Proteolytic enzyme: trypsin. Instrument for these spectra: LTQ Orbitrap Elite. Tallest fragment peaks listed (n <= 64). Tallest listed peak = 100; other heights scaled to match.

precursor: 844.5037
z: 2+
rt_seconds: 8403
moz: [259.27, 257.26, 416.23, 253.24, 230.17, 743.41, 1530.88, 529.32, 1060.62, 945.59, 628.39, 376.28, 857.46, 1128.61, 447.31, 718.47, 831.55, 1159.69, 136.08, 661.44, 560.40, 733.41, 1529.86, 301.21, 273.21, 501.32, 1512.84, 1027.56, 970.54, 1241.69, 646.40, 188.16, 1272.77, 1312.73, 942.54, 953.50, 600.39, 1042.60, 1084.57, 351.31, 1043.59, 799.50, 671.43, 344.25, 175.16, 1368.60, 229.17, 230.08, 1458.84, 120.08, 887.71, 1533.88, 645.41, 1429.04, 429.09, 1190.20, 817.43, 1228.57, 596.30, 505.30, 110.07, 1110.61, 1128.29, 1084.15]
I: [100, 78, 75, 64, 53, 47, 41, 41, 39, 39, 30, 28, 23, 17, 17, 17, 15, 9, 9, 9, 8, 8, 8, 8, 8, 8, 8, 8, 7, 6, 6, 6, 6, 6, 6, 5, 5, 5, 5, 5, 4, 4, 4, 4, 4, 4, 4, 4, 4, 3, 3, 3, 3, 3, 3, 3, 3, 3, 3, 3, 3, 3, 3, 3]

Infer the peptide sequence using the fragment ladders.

Precursor record: m/z 844.5037 | charge 2+ | neutral mass 1686.993 Da.

y ions read from the C-terminal end; the starting point is water plus a proton (19.018):
y1 376.28: +357.26 = K(+229.16)
y2 447.31: +71.03 = A
y3 560.40: +113.09 = L/I
y4 661.44: +101.04 = T
y5 718.47: +57.03 = G
y6 831.55: +113.08 = L/I
y7 945.59: +114.04 = N
y8 1060.62: +115.03 = tentatively D
y9 1159.69: +99.07 = V
y10 1272.77: +113.08 = L/I
Whole peptide (MH+) minus the last y ion: 415.23 = a gap consistent with W, or A + D, or E + G, after taking off the terminal +229.16

b ladder from the N-terminus, baseline proton = 1.007:
b1 301.21: +300.20 = A with the terminal +229.16
b2 416.23: +115.02 = D
b3 529.32: +113.09 = L/I
b4 628.39: +99.07 = V
b5 743.41: +115.02 = tentatively D
b6 857.46: +114.05 = N
b7 970.54: +113.08 = L/I
b8 1027.56: +57.02 = G
b9 1128.61: +101.05 = T
b10 1241.69: +113.08 = L/I
b11 1312.73: +71.04 = A
From the last b ion to the whole peptide (MH+ - H2O): 357.26 = K(+229.16)

These steps get as far as (+229.16)-ADLV[115.02 Da]NLGTLAK(+229.16), leaving the gaps open. Read L as L or I.

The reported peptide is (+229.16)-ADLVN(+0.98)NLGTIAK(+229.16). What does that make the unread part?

Gap 115.02 -> N(+0.98) (115.027)
The peptide's calculated mass is 1686.992 Da.

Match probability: 0.99
Marked peaks: 376.28 y1, 447.31 y2, 560.40 y3, 661.44 y4, 718.47 y5, 831.55 y6, 945.59 y7, 1060.62 y8, 1159.69 y9, 1272.77 y10, 301.21 b1, 416.23 b2, 529.32 b3, 628.39 b4, 743.41 b5, 857.46 b6, 970.54 b7, 1027.56 b8, 1128.61 b9, 1241.69 b10, 1312.73 b11, 1042.60 y8-H2O, 1043.59 y8-NH3, 1110.61 b9-H2O, 273.21 a1, 501.32 a3, 600.39 a4, 942.54 a7, 230.08 internal-N(+0.98)N, 230.17 whole tag